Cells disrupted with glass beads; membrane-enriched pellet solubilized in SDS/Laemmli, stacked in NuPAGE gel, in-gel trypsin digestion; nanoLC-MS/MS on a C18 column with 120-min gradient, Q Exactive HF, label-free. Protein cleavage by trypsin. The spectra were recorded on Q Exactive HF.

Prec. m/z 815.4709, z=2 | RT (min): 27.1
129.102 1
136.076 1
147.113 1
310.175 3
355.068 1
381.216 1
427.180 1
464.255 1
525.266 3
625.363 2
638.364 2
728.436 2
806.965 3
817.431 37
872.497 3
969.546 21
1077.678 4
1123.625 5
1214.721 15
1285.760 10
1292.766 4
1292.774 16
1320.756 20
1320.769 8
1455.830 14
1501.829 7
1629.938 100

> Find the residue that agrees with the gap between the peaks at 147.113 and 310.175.
The residue mass of tyrosine (Y) is 163.063, which matches the gap of 163.062.

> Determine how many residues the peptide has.
Number of residues: 15.

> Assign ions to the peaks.
129.102 y1-H2O | 136.076 Imm-Y | 147.113 y1 | 310.175 y2 | 381.216 y3 | 525.266 y5 | 625.363 b12++ | 1214.721 y11 | 1285.760 y12 | 1292.766 a13 | 1320.769 b13 | 1501.829 y14 | 1629.938 precursor

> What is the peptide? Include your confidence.
KTDAPLRLPISGAYK (99%)

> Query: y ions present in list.
y1, y2, y3, y5, y11, y12 and y14.

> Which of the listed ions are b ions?
b12 and b13.

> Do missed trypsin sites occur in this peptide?
The missed-cleavage count is 2, with no cut after K1 and R7.

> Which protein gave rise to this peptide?
Elongation factor Tu, chloroplastic (CHLRE_12g498600v5, A0A2K3D3E1), residues 293 to 307 (shared; other genes: 2).